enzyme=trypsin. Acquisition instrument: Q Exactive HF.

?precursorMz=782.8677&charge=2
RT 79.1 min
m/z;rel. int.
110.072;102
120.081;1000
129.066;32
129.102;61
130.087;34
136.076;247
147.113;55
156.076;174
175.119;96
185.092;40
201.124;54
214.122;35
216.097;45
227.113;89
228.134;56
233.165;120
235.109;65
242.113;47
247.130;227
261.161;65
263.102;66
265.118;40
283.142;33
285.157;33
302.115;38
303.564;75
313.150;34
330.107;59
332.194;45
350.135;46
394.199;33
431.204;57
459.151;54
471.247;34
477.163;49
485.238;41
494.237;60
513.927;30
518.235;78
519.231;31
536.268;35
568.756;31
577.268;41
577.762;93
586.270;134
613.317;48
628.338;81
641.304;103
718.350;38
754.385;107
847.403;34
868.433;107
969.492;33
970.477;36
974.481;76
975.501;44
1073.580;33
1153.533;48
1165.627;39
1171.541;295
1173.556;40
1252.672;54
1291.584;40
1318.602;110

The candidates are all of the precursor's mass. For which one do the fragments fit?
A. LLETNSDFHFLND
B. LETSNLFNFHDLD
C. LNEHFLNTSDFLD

The answer is C. Match counts for b and y ions: 0 for A, 2 for B and 12 for C.

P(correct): 0.99
Assigned peaks: 110.072 [Imm-H] | 120.081 [Imm-F] | 216.097 [internal NT] | 228.134 [b2+] | 233.165 [internal FL-CO] | 235.109 [internal DF-CO] | 247.130 [y2+] | 261.161 [internal FL] | 263.102 [internal DF] | 350.135 [internal SDF] | 394.199 [y3+] | 485.238 [b8++] | 494.237 [b4+] | 577.268 [b10-H2O++] | 577.762 [b10-NH3++] | 586.270 [b10++] | 641.304 [b5+] | 754.385 [b6+] | 868.433 [b7+] | 969.492 [b8+] | 1153.533 [b10-H2O+] | 1171.541 [b10+] | 1318.602 [b11+]